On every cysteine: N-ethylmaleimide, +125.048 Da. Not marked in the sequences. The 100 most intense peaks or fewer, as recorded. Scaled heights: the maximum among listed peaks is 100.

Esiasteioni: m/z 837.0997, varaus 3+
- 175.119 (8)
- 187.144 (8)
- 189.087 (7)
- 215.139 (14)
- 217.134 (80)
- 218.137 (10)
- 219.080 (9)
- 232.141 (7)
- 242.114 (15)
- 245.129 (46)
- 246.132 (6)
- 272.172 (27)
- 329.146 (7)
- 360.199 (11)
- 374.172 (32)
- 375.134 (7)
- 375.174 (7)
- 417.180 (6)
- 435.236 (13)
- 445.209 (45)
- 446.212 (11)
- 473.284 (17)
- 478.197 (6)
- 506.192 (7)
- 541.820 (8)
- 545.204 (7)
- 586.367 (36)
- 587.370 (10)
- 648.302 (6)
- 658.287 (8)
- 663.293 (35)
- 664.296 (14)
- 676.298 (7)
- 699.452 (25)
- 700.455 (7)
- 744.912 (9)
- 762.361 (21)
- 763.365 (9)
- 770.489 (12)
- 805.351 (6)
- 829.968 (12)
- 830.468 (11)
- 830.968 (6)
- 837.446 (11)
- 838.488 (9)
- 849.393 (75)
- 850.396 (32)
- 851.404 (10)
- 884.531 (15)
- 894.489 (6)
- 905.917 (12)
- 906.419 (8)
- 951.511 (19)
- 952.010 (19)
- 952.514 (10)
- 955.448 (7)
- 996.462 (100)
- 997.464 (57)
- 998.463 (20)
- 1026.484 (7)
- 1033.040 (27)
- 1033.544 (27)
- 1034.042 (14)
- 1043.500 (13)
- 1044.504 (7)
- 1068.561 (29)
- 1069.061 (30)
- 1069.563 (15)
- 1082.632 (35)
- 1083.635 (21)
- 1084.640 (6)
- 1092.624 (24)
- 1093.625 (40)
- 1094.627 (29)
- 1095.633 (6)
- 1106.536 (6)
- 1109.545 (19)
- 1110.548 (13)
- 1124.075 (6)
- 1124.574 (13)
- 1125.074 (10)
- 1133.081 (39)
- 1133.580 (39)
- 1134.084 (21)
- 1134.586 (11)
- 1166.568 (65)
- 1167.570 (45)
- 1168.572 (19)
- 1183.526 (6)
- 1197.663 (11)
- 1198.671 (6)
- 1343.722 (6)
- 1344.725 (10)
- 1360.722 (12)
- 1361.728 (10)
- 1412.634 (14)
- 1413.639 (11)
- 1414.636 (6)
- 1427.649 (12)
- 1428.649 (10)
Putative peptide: (+26)-AFEAYNEGLKYDPTNAILLQGR (prob. 0.85) or other (prob. 0.15)
Modifications: an acetaldehyde adduct on the N-terminus | Monoisotopic mass: 2508.2649 Da | Mass error: +4.9 ppm | Intensity explained: 51% | Cleavages seen: 18 of 21 | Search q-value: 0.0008 | Protein match: Stress-induced-phosphoprotein 1 (Stip1, Q9VPN5) | Position in protein: 91-112 | Taxon: Drosophila melanogaster | Observed mass: 2508.277 Da
Assigned peaks:
  175.119 y1
  217.134 a2
  218.137 a2 M+1
  232.141 y2
  245.129 b2
  246.132 b2 M+1
  360.199 y3
  374.172 b3
  375.174 b3 M+1
  445.209 b4
  446.212 b4 M+1
  473.284 y4
  478.197 internal EAYN
  541.820 y10++
  586.367 y5
  587.370 y5 M+1
  648.302 b11-NH3++
  699.452 y6
  700.455 y6 M+1
  744.912 y13++
  770.489 y7
  829.968 y15++
  830.468 y15++ M+1
  830.968 y15++ M+2
  884.531 y8
  894.489 y16++
  905.917 b16++
  906.419 b16++ M+1
  951.511 y17++
  952.010 y17++ M+1
  952.514 y17++ M+2
  1033.040 y18++
  1033.544 y18++ M+1
  1034.042 y18++ M+2
  1068.561 y19++
  1069.061 y19++ M+1
  1069.563 y19++ M+2
  1082.632 y10
  1083.635 y10 M+1
  1084.640 y10 M+2
  1124.075 y20-H2O++
  1124.574 y20-NH3++
  1125.074 y20-NH3++ M+1
  1133.081 y20++
  1133.580 y20++ M+1
  1134.084 y20++ M+2
  1134.586 y20++ M+3
  1197.663 y11
  1198.671 y11 M+1
  1360.722 y12
  1361.728 y12 M+1
  1427.649 b12
  1428.649 b12 M+1

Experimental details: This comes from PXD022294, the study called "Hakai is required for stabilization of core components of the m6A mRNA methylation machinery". Material from Drosophila melanogaster was analysed. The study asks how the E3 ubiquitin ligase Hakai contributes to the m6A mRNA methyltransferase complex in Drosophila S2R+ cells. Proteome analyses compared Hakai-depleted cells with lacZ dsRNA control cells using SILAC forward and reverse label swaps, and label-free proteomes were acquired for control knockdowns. Sample details: strain: S2R+; material: cells; silac mix: Hakai knockdown (heavy) vs lacZ control knockdown (light), forward. Protein digestion was performed with trypsin. Spectra from Q Exactive Plus, fragmentation method HCD.